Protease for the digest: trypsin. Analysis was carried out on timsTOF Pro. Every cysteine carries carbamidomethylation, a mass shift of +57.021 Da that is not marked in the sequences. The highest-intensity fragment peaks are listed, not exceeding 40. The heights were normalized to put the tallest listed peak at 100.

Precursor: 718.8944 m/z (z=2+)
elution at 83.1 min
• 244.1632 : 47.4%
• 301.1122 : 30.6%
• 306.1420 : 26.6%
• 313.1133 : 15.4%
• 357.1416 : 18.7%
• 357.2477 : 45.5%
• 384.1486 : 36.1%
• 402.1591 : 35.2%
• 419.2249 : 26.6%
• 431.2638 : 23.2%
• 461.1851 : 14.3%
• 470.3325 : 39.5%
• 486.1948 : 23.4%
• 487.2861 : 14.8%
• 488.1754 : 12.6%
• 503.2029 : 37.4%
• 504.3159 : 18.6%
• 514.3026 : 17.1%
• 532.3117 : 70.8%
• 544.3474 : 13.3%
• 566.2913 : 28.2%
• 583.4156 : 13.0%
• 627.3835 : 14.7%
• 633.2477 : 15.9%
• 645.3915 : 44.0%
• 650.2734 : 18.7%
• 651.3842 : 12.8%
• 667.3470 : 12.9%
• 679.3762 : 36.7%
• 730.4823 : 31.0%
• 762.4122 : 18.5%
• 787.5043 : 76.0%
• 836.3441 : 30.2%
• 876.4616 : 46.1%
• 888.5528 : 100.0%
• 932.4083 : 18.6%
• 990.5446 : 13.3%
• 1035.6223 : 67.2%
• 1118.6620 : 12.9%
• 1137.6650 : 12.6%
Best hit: ADNTFTGFLILPK
Conf.: 99%
Calculated mass: 1435.7711 Da
Share of listed intensity explained: 57%
Bond coverage: 9 of 12
Observed mass: 1435.774 Da
Labelled peaks:
• 244.1632 : 47.4% y2
• 301.1122 : 30.6% b3
• 306.1420 : 26.6% internal FTG
• 313.1133 : 15.4% none
• 357.1416 : 18.7% none
• 357.2477 : 45.5% y3
• 384.1486 : 36.1% b4-H2O
• 402.1591 : 35.2% b4
• 419.2249 : 26.6% internal TGFL
• 431.2638 : 23.2% internal GFLI
• 461.1851 : 14.3% none
• 470.3325 : 39.5% y4
• 486.1948 : 23.4% none
• 487.2861 : 14.8% none
• 488.1754 : 12.6% none
• 503.2029 : 37.4% none
• 504.3159 : 18.6% none
• 514.3026 : 17.1% none
• 532.3117 : 70.8% none
• 544.3474 : 13.3% none
• 566.2913 : 28.2% none
• 583.4156 : 13.0% y5
• 627.3835 : 14.7% none
• 633.2477 : 15.9% b6-NH3
• 645.3915 : 44.0% none
• 650.2734 : 18.7% b6
• 651.3842 : 12.8% none
• 667.3470 : 12.9% none
• 679.3762 : 36.7% none
• 730.4823 : 31.0% y6
• 762.4122 : 18.5% none
• 787.5043 : 76.0% y7
• 836.3441 : 30.2% b8-H2O
• 876.4616 : 46.1% none
• 888.5528 : 100.0% y8
• 932.4083 : 18.6% none
• 990.5446 : 13.3% none
• 1035.6223 : 67.2% y9
• 1118.6620 : 12.9% y10-H2O
• 1137.6650 : 12.6% none